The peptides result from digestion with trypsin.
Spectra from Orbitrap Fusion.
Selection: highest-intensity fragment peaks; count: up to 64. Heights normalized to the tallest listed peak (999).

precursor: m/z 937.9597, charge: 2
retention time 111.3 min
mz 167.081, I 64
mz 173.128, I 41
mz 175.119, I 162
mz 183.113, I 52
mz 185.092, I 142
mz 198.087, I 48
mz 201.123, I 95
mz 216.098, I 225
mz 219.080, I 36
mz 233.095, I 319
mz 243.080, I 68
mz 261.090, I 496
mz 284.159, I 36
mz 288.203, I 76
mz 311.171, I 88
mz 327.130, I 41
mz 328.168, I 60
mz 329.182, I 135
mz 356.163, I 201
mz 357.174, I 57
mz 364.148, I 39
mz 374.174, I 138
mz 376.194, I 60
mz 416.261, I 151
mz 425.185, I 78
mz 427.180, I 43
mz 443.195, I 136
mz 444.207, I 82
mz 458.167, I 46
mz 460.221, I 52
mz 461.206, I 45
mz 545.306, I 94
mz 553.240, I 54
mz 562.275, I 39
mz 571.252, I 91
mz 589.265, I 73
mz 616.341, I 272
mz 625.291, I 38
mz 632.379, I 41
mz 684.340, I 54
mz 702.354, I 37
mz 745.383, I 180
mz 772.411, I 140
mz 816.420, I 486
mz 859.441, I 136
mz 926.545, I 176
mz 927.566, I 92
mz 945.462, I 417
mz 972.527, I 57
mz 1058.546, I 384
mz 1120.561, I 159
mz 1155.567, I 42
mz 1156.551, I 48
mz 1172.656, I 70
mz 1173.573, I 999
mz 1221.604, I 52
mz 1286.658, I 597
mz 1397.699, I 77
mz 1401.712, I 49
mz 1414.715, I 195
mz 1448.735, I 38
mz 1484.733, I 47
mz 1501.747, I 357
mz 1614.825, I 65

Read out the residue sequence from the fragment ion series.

The precursor m/z of 937.9597 at charge 2+ translates to a neutral mass of 1873.905 Da.

With water plus a proton (19.018) as the starting point, the y ladder from the C-terminus reads:
y1 175.119: +156.101 = R
y2 288.203: +113.084 = L/I
y3 416.261: +128.058 = Q
y4 545.306: +129.045 = E
y5 616.341: +71.035 = A
y6 745.383: +129.042 = E
y7 816.420: +71.037 = A
y8 945.462: +129.042 = E
y9 1058.546: +113.084 = L/I
y10 1173.573: +115.027 = D
y11 1286.658: +113.085 = L/I
y12 1414.715: +128.057 = Q
y13 1501.747: +87.032 = S
y14 1614.825: +113.078 = L/I
Subtracting the last y ion from MH+: 260.09 = a gap consistent with E + M

From the N-terminus, the b series, with one proton (1.007) as its origin:
b2 261.090: +260.083 = a gap consistent with E + M
b3 374.174: +113.084 = L/I
b4 461.206: +87.032 = S
b5 589.265: +128.059 = Q
b6 702.354: +113.089 = L/I

Together the steps give (260.083 Da)LSQLDLEAEAEQLR, with each open stretch written as its mass. L stands for leucine or isoleucine, which have the same mass.

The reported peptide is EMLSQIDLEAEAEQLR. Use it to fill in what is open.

EM accounts for the 260.083 gap (calc. 260.083).
The whole peptide comes to 1873.909 Da, against 1873.905 measured.

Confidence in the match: firm
Peak identities: 173.128 [internal LS-CO]; 175.119 [y1]; 183.113 [internal LS-H2O]; 198.087 [internal SQ-H2O]; 201.123 [internal LS]; 216.098 [internal SQ]; 233.095 [a2]; 243.080 [b2-H2O]; 261.090 [b2]; 288.203 [y2]; 311.171 [internal LSQ-H2O]; 329.182 [internal LSQ]; 356.163 [b3-H2O]; 357.174 [internal QID]; 374.174 [b3]; 416.261 [y3]; 443.195 [b4-H2O]; 444.207 [internal SQID]; 460.221 [internal MLSQ]; 461.206 [b4]; 545.306 [y4]; 571.252 [b5-H2O]; 589.265 [b5]; 616.341 [y5]; 684.340 [b6-H2O]; 702.354 [b6]; 745.383 [y6]; 816.420 [y7]; 945.462 [y8]; 1058.546 [y9]; 1155.567 [y10-H2O]; 1156.551 [y10-NH3]; 1173.573 [y10]; 1286.658 [y11]; 1397.699 [y12-NH3]; 1414.715 [y12]; 1484.733 [y13-NH3]; 1501.747 [y13]; 1614.825 [y14]
Another precursor seems to contribute: DMQTNDLSLSPLWSNR (2+), giving 376.194 [y3]; 562.275 [y4]; 772.411 [y6]; 859.441 [y7]; 972.527 [y8]; 1401.712 [y12]